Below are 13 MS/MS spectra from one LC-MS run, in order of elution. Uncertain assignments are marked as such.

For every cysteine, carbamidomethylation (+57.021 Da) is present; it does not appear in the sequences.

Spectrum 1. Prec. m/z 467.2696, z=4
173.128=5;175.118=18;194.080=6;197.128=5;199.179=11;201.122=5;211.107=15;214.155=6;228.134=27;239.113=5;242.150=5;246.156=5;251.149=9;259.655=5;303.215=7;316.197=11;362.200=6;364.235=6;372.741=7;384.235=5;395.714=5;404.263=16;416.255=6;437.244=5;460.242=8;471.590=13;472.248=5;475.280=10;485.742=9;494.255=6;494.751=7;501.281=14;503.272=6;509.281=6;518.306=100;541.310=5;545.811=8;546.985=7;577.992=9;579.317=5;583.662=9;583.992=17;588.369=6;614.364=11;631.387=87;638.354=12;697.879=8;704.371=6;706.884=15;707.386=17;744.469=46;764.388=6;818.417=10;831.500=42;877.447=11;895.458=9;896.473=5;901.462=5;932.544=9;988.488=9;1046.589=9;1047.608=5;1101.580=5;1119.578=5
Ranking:
  VQLLHTQNTSLINT(fo)KK (favoured)
  VQLLHTQNTSLINTK(fo)K (outside chance)
What each peak is for the first candidate:
173.128=5 ?;175.118=18 ?;194.080=6 ?;197.128=5 ?;199.179=11 ?;201.122=5 ?;211.107=15 b2-NH3;214.155=6 int(QL-CO);228.134=27 b2;239.113=5 int(HT);242.150=5 int(QL);246.156=5 ?;251.149=9 ?;259.655=5 y4(2+);303.215=7 ?;316.197=11 y5(2+);362.200=6 ?;364.235=6 int(LLH);372.741=7 y6(2+);384.235=5 ?;395.714=5 ?;404.263=16 ?;416.255=6 y7(2+);437.244=5 ?;460.242=8 ?;471.590=13 y12(3+);472.248=5 ?;475.280=10 ?;485.742=9 ?;494.255=6 ?;494.751=7 ?;501.281=14 y4-NH3;503.272=6 ?;509.281=6 y13(3+);518.306=100 y4;541.310=5 ?;545.811=8 ?;546.985=7 y14(3+);577.992=9 ?;579.317=5 y10-NH3(2+);583.662=9 ?;583.992=17 ?;588.369=6 ?;614.364=11 y5-NH3;631.387=87 y5;638.354=12 y11(2+);697.879=8 y12-H2O(2+);704.371=6 ?;706.884=15 y12(2+);707.386=17 y12(2+) 13C;744.469=46 y6;764.388=6 ?;818.417=10 ?;831.500=42 y7;877.447=11 ?;895.458=9 ?;896.473=5 ?;901.462=5 ?;932.544=9 y8;988.488=9 ?;1046.589=9 y9;1047.608=5 ?;1101.580=5 ?;1119.578=5 ?

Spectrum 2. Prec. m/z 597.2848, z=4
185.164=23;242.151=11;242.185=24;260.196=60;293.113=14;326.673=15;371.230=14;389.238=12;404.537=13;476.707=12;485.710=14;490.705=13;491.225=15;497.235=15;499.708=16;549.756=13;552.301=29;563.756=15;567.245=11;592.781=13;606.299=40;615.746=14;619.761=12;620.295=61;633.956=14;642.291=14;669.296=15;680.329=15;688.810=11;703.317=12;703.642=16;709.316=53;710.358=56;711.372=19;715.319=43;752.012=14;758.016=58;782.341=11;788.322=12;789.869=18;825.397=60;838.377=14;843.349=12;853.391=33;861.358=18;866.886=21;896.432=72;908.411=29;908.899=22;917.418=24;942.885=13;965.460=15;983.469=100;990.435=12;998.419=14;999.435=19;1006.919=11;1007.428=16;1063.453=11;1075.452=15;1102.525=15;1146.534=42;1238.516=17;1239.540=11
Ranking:
  LKEN(deam)GHFQFHYSADGTYELK with an M+1 precursor (probable)
What each peak is:
185.164=23 ?;242.151=11 ?;242.185=24 b2;260.196=60 y2;293.113=14 int(YE);326.673=15 ?;371.230=14 b3;389.238=12 y3;404.537=13 ?;476.707=12 ?;485.710=14 ?;490.705=13 ?;491.225=15 ?;497.235=15 b12(3+);499.708=16 ?;549.756=13 ?;552.301=29 y4;563.756=15 ?;567.245=11 ?;592.781=13 precursor-NH3(4+);606.299=40 ?;615.746=14 ?;619.761=12 ?;620.295=61 b10(2+);633.956=14 y16(3+);642.291=14 y11(2+);669.296=15 ?;680.329=15 b6;688.810=11 ?;703.317=12 ?;703.642=16 ?;709.316=53 b18(3+);710.358=56 y6;711.372=19 ?;715.319=43 y18(3+);752.012=14 ?;758.016=58 y19(3+);782.341=11 ?;788.322=12 ?;789.869=18 ?;825.397=60 y7;838.377=14 b14(2+);843.349=12 ?;853.391=33 y14(2+);861.358=18 ?;866.886=21 b15(2+);896.432=72 y8;908.411=29 b16-H2O(2+);908.899=22 b16-NH3(2+);917.418=24 b16(2+);942.885=13 ?;965.460=15 y9-H2O;983.469=100 y9;990.435=12 b17-NH3(2+);998.419=14 ?;999.435=19 y17-NH3(2+);1006.919=11 ?;1007.428=16 ?;1063.453=11 b18(2+);1075.452=15 ?;1102.525=15 b9;1146.534=42 y10;1238.516=17 ?;1239.540=11 ?

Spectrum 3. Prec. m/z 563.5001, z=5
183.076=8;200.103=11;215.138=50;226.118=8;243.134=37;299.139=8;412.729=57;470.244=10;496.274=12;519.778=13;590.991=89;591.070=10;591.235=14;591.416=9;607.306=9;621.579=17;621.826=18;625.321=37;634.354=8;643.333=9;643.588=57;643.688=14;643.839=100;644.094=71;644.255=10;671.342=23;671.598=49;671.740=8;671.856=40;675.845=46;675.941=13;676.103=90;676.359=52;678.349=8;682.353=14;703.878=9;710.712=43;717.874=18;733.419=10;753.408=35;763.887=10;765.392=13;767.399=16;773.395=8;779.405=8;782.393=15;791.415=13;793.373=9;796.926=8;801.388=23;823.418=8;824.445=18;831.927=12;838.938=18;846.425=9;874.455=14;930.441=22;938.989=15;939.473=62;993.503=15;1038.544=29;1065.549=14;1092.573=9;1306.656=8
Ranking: unassigned

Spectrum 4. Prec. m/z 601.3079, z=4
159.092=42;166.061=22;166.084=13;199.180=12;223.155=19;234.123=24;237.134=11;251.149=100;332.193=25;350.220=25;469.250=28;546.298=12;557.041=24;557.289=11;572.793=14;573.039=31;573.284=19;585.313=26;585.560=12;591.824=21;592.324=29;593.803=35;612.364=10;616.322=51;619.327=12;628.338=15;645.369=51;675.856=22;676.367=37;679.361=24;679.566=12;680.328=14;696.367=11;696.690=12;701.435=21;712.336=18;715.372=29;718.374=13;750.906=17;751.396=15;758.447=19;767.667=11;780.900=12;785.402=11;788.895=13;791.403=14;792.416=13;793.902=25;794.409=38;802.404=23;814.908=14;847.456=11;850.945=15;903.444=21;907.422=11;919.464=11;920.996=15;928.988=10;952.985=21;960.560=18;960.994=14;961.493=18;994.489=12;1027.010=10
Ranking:
  LHVMYFGRPVPAMTWFHGQK (uncertain)
What each peak is:
159.092=42 Imm-W;166.061=22 ?;166.084=13 ?;199.180=12 ?;223.155=19 a2;234.123=24 ?;237.134=11 ?;251.149=100 b2;332.193=25 y3;350.220=25 b3;469.250=28 y4;546.298=12 ?;557.041=24 ?;557.289=11 ?;572.793=14 ?;573.039=31 y19(4+);573.284=19 ?;585.313=26 ?;585.560=12 ?;591.824=21 b10-H2O(2+);592.324=29 b10-H2O(2+) 13C;593.803=35 ?;612.364=10 ?;616.322=51 y5;619.327=12 ?;628.338=15 ?;645.369=51 ?;675.856=22 b12-H2O(2+);676.367=37 ?;679.361=24 ?;679.566=12 ?;680.328=14 ?;696.367=11 ?;696.690=12 ?;701.435=21 ?;712.336=18 ?;715.372=29 ?;718.374=13 ?;750.906=17 ?;751.396=15 ?;758.447=19 ?;767.667=11 ?;780.900=12 ?;785.402=11 ?;788.895=13 ?;791.403=14 b6;792.416=13 ?;793.902=25 ?;794.409=38 ?;802.404=23 y6;814.908=14 ?;847.456=11 ?;850.945=15 ?;903.444=21 y7;907.422=11 ?;919.464=11 ?;920.996=15 ?;928.988=10 ?;952.985=21 y16-NH3(2+);960.560=18 ?;960.994=14 ?;961.493=18 y16(2+);994.489=12 ?;1027.010=10 y17(2+)

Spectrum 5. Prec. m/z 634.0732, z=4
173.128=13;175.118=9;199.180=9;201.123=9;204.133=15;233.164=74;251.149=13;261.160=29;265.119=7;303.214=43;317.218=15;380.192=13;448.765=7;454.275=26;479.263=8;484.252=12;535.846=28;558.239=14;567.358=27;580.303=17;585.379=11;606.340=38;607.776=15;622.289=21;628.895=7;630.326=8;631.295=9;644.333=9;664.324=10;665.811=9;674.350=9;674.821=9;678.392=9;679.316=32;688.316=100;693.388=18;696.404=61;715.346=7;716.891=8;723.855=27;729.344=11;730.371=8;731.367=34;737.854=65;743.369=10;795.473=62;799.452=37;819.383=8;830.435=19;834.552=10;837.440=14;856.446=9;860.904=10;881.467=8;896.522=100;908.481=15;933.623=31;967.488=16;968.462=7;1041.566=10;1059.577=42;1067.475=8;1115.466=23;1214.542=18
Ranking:
  FIFKESHD(-h2o)STSNVYTVELHIGK (outside chance)
  FIFKES(-h2o)HDSTSNVYTVELHIGK (outside chance)
  FIFKE(-h2o)SHDSTSNVYTVELHIGK (outside chance)
  FIFKESHDST(-h2o)SNVYTVELHIGK (outside chance)
What each peak is for the first candidate:
173.128=13 int(TV-CO);175.118=9 ?;199.180=9 ?;201.123=9 int(TV);204.133=15 y2;233.164=74 a2;251.149=13 int(LH);261.160=29 b2;265.119=7 int(YT);303.214=43 ?;317.218=15 y3;380.192=13 int(ELH);448.765=7 y8(2+);454.275=26 y4;479.263=8 int(VELH);484.252=12 ?;535.846=28 ?;558.239=14 ?;567.358=27 y5;580.303=17 ?;585.379=11 ?;606.340=38 ?;607.776=15 ?;622.289=21 b11-H2O(2+);628.895=7 ?;630.326=8 ?;631.295=9 b11(2+);644.333=9 ?;664.324=10 ?;665.811=9 ?;674.350=9 ?;674.821=9 ?;678.392=9 y6-H2O;679.316=32 b12-H2O(2+);688.316=100 b12(2+);693.388=18 ?;696.404=61 y6;715.346=7 ?;716.891=8 ?;723.855=27 ?;729.344=11 b13-NH3(2+);730.371=8 ?;731.367=34 ?;737.854=65 b13(2+);743.369=10 ?;795.473=62 y7;799.452=37 ?;819.383=8 b14(2+);830.435=19 ?;834.552=10 ?;837.440=14 ?;856.446=9 ?;860.904=10 b15-H2O(2+);881.467=8 ?;896.522=100 y8;908.481=15 ?;933.623=31 ?;967.488=16 ?;968.462=7 b8-H2O;1041.566=10 y9-H2O;1059.577=42 y9;1067.475=8 ?;1115.466=23 ?;1214.542=18 ?

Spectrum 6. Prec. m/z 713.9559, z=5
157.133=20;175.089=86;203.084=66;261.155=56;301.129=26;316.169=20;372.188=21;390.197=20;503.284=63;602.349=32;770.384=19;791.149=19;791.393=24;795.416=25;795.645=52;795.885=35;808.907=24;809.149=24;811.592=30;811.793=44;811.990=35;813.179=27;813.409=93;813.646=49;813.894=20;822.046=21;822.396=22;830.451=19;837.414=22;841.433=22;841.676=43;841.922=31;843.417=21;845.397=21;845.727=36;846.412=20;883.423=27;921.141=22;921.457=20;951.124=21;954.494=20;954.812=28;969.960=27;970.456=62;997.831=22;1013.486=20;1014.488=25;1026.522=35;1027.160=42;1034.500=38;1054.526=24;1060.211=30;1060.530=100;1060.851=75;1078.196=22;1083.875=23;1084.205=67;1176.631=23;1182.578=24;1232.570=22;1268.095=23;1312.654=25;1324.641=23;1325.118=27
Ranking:
  AMIATSETHTELVIKEADRN(deam)DSGTYDLVLENK with an M+1 precursor (favoured)
  AMIATSETHTELVIKEADRNDSGTYDLVLENK with an M+2 precursor (outside chance)
What each peak is for the first candidate:
157.133=20 ?;175.089=86 a2;203.084=66 b2;261.155=56 y2;301.129=26 ?;316.169=20 b3;372.188=21 y3-H2O;390.197=20 y3;503.284=63 y4;602.349=32 y5;770.384=19 ?;791.149=19 ?;791.393=24 ?;795.416=25 ?;795.645=52 ?;795.885=35 ?;808.907=24 ?;809.149=24 ?;811.592=30 ?;811.793=44 ?;811.990=35 ?;813.179=27 ?;813.409=93 ?;813.646=49 ?;813.894=20 ?;822.046=21 ?;822.396=22 ?;830.451=19 y7;837.414=22 ?;841.433=22 y22(3+);841.676=43 ?;841.922=31 ?;843.417=21 ?;845.397=21 ?;845.727=36 ?;846.412=20 ?;883.423=27 ?;921.141=22 ?;921.457=20 ?;951.124=21 ?;954.494=20 y25(3+);954.812=28 ?;969.960=27 ?;970.456=62 y17(2+);997.831=22 ?;1013.486=20 ?;1014.488=25 ?;1026.522=35 y27(3+);1027.160=42 ?;1034.500=38 y18(2+);1054.526=24 ?;1060.211=30 ?;1060.530=100 ?;1060.851=75 ?;1078.196=22 ?;1083.875=23 y29(3+);1084.205=67 y29(3+) 13C;1176.631=23 ?;1182.578=24 ?;1232.570=22 ?;1268.095=23 ?;1312.654=25 ?;1324.641=23 ?;1325.118=27 ?

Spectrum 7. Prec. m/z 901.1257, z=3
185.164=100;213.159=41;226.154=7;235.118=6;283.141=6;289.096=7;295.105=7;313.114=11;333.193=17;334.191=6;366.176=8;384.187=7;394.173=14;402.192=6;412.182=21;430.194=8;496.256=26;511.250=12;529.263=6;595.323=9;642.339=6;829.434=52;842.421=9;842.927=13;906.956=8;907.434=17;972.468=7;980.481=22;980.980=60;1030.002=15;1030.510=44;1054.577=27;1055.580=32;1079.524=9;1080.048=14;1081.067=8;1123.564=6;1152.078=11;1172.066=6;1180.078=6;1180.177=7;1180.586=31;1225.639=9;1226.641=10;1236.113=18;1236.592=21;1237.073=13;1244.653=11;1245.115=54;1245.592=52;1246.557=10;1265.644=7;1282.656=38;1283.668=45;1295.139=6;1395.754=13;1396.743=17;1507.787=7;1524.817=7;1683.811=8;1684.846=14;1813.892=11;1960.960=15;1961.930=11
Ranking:
  LVEGGSVVFECQIGGN(deam)PKPHVYWK (uncertain)
  LVEGGSVVFECQ(deam)IGGNPKPHVYWK (outside chance)
What each peak is for the first candidate:
185.164=100 a2;213.159=41 b2;226.154=7 ?;235.118=6 int(PH);283.141=6 ?;289.096=7 ?;295.105=7 ?;313.114=11 ?;333.193=17 y2;334.191=6 int(PHV);366.176=8 ?;384.187=7 ?;394.173=14 ?;402.192=6 ?;412.182=21 ?;430.194=8 ?;496.256=26 y3;511.250=12 ?;529.263=6 ?;595.323=9 y4;642.339=6 b7;829.434=52 y6;842.421=9 ?;842.927=13 y14(2+);906.956=8 ?;907.434=17 y15(2+);972.468=7 y16-NH3(2+);980.481=22 ?;980.980=60 y16(2+);1030.002=15 ?;1030.510=44 y17(2+);1054.577=27 y8;1055.580=32 y8 13C;1079.524=9 ?;1080.048=14 y18(2+);1081.067=8 ?;1123.564=6 y19(2+);1152.078=11 y20(2+);1172.066=6 y21-NH3(2+);1180.078=6 ?;1180.177=7 ?;1180.586=31 y21(2+);1225.639=9 ?;1226.641=10 y10;1236.113=18 y22-H2O(2+);1236.592=21 y22-NH3(2+);1237.073=13 ?;1244.653=11 ?;1245.115=54 y22(2+);1245.592=52 ?;1246.557=10 ?;1265.644=7 ?;1282.656=38 ?;1283.668=45 y11;1295.139=6 ?;1395.754=13 ?;1396.743=17 y12;1507.787=7 y13-NH3;1524.817=7 y13;1683.811=8 ?;1684.846=14 y14;1813.892=11 y15;1960.960=15 y16;1961.930=11 ?

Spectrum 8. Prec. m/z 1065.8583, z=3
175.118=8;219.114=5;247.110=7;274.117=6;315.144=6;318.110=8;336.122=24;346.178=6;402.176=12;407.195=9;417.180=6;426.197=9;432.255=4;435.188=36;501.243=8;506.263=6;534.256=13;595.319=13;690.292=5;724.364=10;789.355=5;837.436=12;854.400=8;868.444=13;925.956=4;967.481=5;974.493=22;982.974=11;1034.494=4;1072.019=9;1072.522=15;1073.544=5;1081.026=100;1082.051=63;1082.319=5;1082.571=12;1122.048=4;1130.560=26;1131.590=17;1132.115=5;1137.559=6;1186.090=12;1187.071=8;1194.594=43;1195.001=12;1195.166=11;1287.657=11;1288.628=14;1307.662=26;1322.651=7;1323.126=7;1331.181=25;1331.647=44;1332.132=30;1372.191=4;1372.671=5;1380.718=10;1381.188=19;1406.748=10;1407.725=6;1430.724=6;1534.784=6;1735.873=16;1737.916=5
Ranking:
  STM(ox)VVSWQVPVNDGGSQVIGYHLEYKER with an M+1 precursor (probable)
  STM(ox)VVSWQ(deam)VPVNDGGSQVIGYHLEYKER (outside chance)
What each peak is for the first candidate:
175.118=8 y1;219.114=5 int(M(ox)V-CO);247.110=7 int(M(ox)V);274.117=6 int(SW);315.144=6 int(WQ);318.110=8 b3-H2O;336.122=24 b3;346.178=6 int(M(ox)VV);402.176=12 int(SWQ);407.195=9 a4;417.180=6 b4-H2O;426.197=9 int(PVND);432.255=4 y3;435.188=36 b4;501.243=8 int(VSWQ);506.263=6 a5;534.256=13 b5;595.319=13 y4;690.292=5 ?;724.364=10 y5;789.355=5 b7-H2O;837.436=12 y6;854.400=8 ?;868.444=13 y15(2+);925.956=4 y16(2+);967.481=5 ?;974.493=22 y7;982.974=11 y17(2+);1034.494=4 b9;1072.019=9 y19-H2O(2+);1072.522=15 y19-NH3(2+);1073.544=5 ?;1081.026=100 y19(2+);1082.051=63 ?;1082.319=5 ?;1082.571=12 ?;1122.048=4 y20-NH3(2+);1130.560=26 y20(2+);1131.590=17 ?;1132.115=5 ?;1137.559=6 y8;1186.090=12 y21-NH3(2+);1187.071=8 ?;1194.594=43 y9;1195.001=12 ?;1195.166=11 ?;1287.657=11 y22(2+);1288.628=14 ?;1307.662=26 y10;1322.651=7 y23-NH3(2+);1323.126=7 ?;1331.181=25 y23(2+);1331.647=44 ?;1332.132=30 ?;1372.191=4 y24-NH3(2+);1372.671=5 ?;1380.718=10 y24(2+);1381.188=19 ?;1406.748=10 y11;1407.725=6 ?;1430.724=6 ?;1534.784=6 y12;1735.873=16 y15;1737.916=5 ?

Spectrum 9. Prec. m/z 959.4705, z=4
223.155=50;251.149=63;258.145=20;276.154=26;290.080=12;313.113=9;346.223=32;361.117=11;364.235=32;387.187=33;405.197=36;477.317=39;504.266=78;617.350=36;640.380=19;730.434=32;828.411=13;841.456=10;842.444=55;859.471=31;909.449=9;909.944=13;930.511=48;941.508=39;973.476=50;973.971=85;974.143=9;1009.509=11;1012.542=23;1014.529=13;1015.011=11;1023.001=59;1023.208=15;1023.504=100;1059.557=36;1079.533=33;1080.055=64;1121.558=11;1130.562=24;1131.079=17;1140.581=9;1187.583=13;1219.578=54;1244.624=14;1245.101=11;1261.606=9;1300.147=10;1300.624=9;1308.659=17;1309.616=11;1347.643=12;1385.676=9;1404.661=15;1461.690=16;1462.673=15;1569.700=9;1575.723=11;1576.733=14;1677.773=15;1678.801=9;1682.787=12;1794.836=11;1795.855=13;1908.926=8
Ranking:
  HILIYSDVAQ(deam)EDGGRYQVITNGGQCEAELIVEEK (favoured)
  HILIYSDVAQEDGGRYQVITN(deam)GGQCEAELIVEEK (outside chance)
  HILIYSDVAQEDGGRYQ(deam)VITNGGQCEAELIVEEK (outside chance)
What each peak is for the first candidate:
223.155=50 a2;251.149=63 b2;258.145=20 y2-H2O;276.154=26 y2;290.080=12 int(CE);313.113=9 ?;346.223=32 b3-H2O;361.117=11 int(CEA);364.235=32 b3;387.187=33 y3-H2O;405.197=36 y3;477.317=39 b4;504.266=78 y4;617.350=36 y5;640.380=19 b5;730.434=32 y6;828.411=13 b15(2+);841.456=10 y7-H2O;842.444=55 b7;859.471=31 y7;909.449=9 ?;909.944=13 b16(2+);930.511=48 y8;941.508=39 b8;973.476=50 ?;973.971=85 b17(2+);974.143=9 ?;1009.509=11 ?;1012.542=23 b9;1014.529=13 ?;1015.011=11 ?;1023.001=59 ?;1023.208=15 ?;1023.504=100 b18(2+);1059.557=36 y9;1079.533=33 ?;1080.055=64 b19(2+);1121.558=11 b20-H2O(2+);1130.562=24 b20(2+);1131.079=17 ?;1140.581=9 ?;1187.583=13 b21(2+);1219.578=54 y10;1244.624=14 b23(2+);1245.101=11 ?;1261.606=9 ?;1300.147=10 b24-NH3(2+);1300.624=9 ?;1308.659=17 b24(2+);1309.616=11 ?;1347.643=12 y11;1385.676=9 b12;1404.661=15 y12;1461.690=16 y13;1462.673=15 ?;1569.700=9 ?;1575.723=11 y14;1576.733=14 y14 13C;1677.773=15 ?;1678.801=9 ?;1682.787=12 ?;1794.836=11 ?;1795.855=13 ?;1908.926=8 ?

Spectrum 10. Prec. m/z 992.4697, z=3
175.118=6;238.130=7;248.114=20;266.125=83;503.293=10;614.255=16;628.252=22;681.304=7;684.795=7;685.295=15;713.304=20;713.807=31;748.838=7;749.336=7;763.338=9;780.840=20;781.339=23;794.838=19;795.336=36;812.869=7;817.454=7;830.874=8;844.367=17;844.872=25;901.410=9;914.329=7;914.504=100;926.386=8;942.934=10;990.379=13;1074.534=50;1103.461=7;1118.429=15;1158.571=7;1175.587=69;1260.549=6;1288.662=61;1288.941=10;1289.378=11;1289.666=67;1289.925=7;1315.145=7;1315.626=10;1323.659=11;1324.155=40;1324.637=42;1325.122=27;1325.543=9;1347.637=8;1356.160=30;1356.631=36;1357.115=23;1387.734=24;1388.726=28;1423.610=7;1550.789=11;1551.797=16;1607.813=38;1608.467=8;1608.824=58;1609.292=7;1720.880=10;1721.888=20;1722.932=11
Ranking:
  NYEFMWNPHLGYILTCPSNLGTGLR and a sodium ion in place of a proton (+21.982 Da), position not fixed by the fragments (uncertain)
What each peak is:
175.118=6 y1;238.130=7 ?;248.114=20 ?;266.125=83 ?;503.293=10 y5;614.255=16 ?;628.252=22 ?;681.304=7 ?;684.795=7 ?;685.295=15 ?;713.304=20 ?;713.807=31 ?;748.838=7 ?;749.336=7 ?;763.338=9 ?;780.840=20 ?;781.339=23 ?;794.838=19 ?;795.336=36 ?;812.869=7 ?;817.454=7 y8;830.874=8 ?;844.367=17 b13(2+);844.872=25 b13(2+) 13C;901.410=9 ?;914.329=7 ?;914.504=100 y9;926.386=8 ?;942.934=10 ?;990.379=13 ?;1074.534=50 y10;1103.461=7 ?;1118.429=15 ?;1158.571=7 ?;1175.587=69 y11;1260.549=6 ?;1288.662=61 y12;1288.941=10 ?;1289.378=11 ?;1289.666=67 y12 13C;1289.925=7 ?;1315.145=7 ?;1315.626=10 ?;1323.659=11 ?;1324.155=40 ?;1324.637=42 ?;1325.122=27 ?;1325.543=9 ?;1347.637=8 ?;1356.160=30 ?;1356.631=36 ?;1357.115=23 ?;1387.734=24 ?;1388.726=28 ?;1423.610=7 ?;1550.789=11 ?;1551.797=16 ?;1607.813=38 ?;1608.467=8 ?;1608.824=58 ?;1609.292=7 ?;1720.880=10 ?;1721.888=20 ?;1722.932=11 ?

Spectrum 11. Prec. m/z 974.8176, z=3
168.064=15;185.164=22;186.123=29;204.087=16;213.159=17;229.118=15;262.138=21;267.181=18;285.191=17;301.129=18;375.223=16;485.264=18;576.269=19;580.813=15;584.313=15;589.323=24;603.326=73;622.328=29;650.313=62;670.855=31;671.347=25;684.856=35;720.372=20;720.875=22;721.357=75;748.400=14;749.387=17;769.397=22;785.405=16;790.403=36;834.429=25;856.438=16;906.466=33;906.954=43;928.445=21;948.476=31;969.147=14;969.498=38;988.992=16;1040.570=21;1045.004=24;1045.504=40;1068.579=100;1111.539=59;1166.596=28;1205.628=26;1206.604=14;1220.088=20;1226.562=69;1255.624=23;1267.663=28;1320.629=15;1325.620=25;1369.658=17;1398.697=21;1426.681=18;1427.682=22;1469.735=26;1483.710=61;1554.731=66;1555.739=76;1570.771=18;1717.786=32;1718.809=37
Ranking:
  GKVEAHFSLVHYAGTVDYNIAGW(diox)LDK (probable)
What each peak is:
168.064=15 ?;185.164=22 int(LV-CO);186.123=29 b2;204.087=16 ?;213.159=17 int(LV);229.118=15 int(VE);262.138=21 y2;267.181=18 b3-H2O;285.191=17 b3;301.129=18 int(HY);375.223=16 y3;485.264=18 b5;576.269=19 y4-NH3;580.813=15 ?;584.313=15 ?;589.323=24 ?;603.326=73 b11(2+);622.328=29 b6;650.313=62 y5;670.855=31 ?;671.347=25 ?;684.856=35 b12(2+);720.372=20 b13(2+);720.875=22 b13(2+) 13C;721.357=75 y6;748.400=14 ?;749.387=17 ?;769.397=22 b7;785.405=16 ?;790.403=36 b15-H2O(2+);834.429=25 y7;856.438=16 b8;906.466=33 b17(2+);906.954=43 ?;928.445=21 ?;948.476=31 y8;969.147=14 precursor-NH3(3+);969.498=38 b9;988.992=16 ?;1040.570=21 ?;1045.004=24 b19(2+);1045.504=40 b19(2+) 13C;1068.579=100 b10;1111.539=59 y9;1166.596=28 ?;1205.628=26 b11;1206.604=14 ?;1220.088=20 ?;1226.562=69 y10;1255.624=23 ?;1267.663=28 ?;1320.629=15 ?;1325.620=25 y11;1369.658=17 ?;1398.697=21 ?;1426.681=18 y12;1427.682=22 y12 13C;1469.735=26 ?;1483.710=61 y13;1554.731=66 y14;1555.739=76 y14 13C;1570.771=18 ?;1717.786=32 y15;1718.809=37 ?

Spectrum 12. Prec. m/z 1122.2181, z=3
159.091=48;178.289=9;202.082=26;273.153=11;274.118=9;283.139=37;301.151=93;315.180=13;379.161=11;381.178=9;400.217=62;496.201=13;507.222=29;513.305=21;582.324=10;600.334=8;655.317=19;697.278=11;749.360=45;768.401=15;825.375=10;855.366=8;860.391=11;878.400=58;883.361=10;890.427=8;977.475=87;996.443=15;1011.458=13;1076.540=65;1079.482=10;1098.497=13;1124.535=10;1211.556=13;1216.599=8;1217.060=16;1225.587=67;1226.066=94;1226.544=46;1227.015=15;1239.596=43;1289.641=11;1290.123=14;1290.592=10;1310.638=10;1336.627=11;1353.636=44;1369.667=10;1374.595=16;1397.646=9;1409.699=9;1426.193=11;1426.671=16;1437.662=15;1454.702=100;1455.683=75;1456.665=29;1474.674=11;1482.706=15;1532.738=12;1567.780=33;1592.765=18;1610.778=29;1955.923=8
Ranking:
  NSVVISWKPPADDGGSWITNYVVEK(gg)CEAK with an M+1 precursor (secure)
What each peak is:
159.091=48 Imm-W;178.289=9 ?;202.082=26 b2;273.153=11 a3;274.118=9 int(SW);283.139=37 b3-H2O;301.151=93 b3;315.180=13 int(WK);379.161=11 int(TNY);381.178=9 int(PPAD);400.217=62 b4;496.201=13 int(PPADD);507.222=29 y4;513.305=21 b5;582.324=10 b6-H2O;600.334=8 b6;655.317=19 ?;697.278=11 ?;749.360=45 y5;768.401=15 b7-H2O;825.375=10 ?;855.366=8 ?;860.391=11 y6-H2O;878.400=58 y6;883.361=10 ?;890.427=8 b17-NH3(2+);977.475=87 y7;996.443=15 ?;1011.458=13 ?;1076.540=65 y8;1079.482=10 ?;1098.497=13 ?;1124.535=10 ?;1211.556=13 ?;1216.599=8 ?;1217.060=16 y21-NH3(2+);1225.587=67 y21(2+);1226.066=94 ?;1226.544=46 ?;1227.015=15 ?;1239.596=43 y9;1289.641=11 ?;1290.123=14 ?;1290.592=10 ?;1310.638=10 ?;1336.627=11 y10-NH3;1353.636=44 y10;1369.667=10 ?;1374.595=16 ?;1397.646=9 ?;1409.699=9 b13;1426.193=11 y24(2+);1426.671=16 ?;1437.662=15 y11-NH3;1454.702=100 y11;1455.683=75 ?;1456.665=29 ?;1474.674=11 ?;1482.706=15 y25(2+);1532.738=12 ?;1567.780=33 y12;1592.765=18 b16-H2O;1610.778=29 b16;1955.923=8 ?

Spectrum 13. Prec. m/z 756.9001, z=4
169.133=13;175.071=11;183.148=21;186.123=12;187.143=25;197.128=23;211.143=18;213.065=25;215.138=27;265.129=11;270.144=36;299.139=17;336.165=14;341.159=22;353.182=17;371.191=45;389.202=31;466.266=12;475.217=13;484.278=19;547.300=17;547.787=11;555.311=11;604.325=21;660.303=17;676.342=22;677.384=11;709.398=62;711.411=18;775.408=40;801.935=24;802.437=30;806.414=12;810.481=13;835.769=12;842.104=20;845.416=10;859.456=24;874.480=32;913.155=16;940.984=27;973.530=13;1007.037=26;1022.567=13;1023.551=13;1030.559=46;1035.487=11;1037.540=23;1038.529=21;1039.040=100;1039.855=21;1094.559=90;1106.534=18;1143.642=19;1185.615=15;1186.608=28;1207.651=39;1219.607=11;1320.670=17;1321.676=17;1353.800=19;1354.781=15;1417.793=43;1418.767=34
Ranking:
  SSITLAW(kyn)GKPVYDGGAPIIGYVVEM(ox)RPK (favoured)
  SSITLAW(kyn)GKPVYDGGAPIIGYVVEMRP(ox)K (outside chance)
What each peak is for the first candidate:
169.133=13 int(PV-CO);175.071=11 b2;183.148=21 int(PI-CO);186.123=12 int(GK);187.143=25 int(IT-CO);197.128=23 int(PV);211.143=18 int(PI);213.065=25 ?;215.138=27 int(IT);265.129=11 ?;270.144=36 b3-H2O;299.139=17 ?;336.165=14 ?;341.159=22 ?;353.182=17 ?;371.191=45 b4-H2O;389.202=31 b4;466.266=12 ?;475.217=13 int(PVYD);484.278=19 b5-H2O;547.300=17 y4;547.787=11 y9(2+);555.311=11 b6-H2O;604.325=21 y10(2+);660.303=17 ?;676.342=22 y5;677.384=11 ?;709.398=62 y12(2+);711.411=18 y6-CH4SO;775.408=40 y6;801.935=24 y15(2+);802.437=30 y15(2+) 13C;806.414=12 ?;810.481=13 y7-CH4SO;835.769=12 ?;842.104=20 ?;845.416=10 ?;859.456=24 y16(2+);874.480=32 y7;913.155=16 y25(3+);940.984=27 y17(2+);973.530=13 ?;1007.037=26 y19-CH4SO(2+);1022.567=13 ?;1023.551=13 ?;1030.559=46 y9-CH4SO;1035.487=11 ?;1037.540=23 y8;1038.529=21 ?;1039.040=100 y19(2+);1039.855=21 ?;1094.559=90 y9;1106.534=18 ?;1143.642=19 y10-CH4SO;1185.615=15 ?;1186.608=28 ?;1207.651=39 y10;1219.607=11 ?;1320.670=17 ?;1321.676=17 ?;1353.800=19 ?;1354.781=15 ?;1417.793=43 y12;1418.767=34 ?

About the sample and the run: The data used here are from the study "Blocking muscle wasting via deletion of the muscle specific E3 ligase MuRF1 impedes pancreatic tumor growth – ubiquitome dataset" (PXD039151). Sample: Mus musculus. The sample: material: tibialis anterior muscle (pooled); extract: diGly (K-ε-GG) ubiquitin remnant peptide enrichment. Enzyme used for proteolysis: trypsin. Fragmentation: HCD; instrument: Orbitrap Fusion Lumos.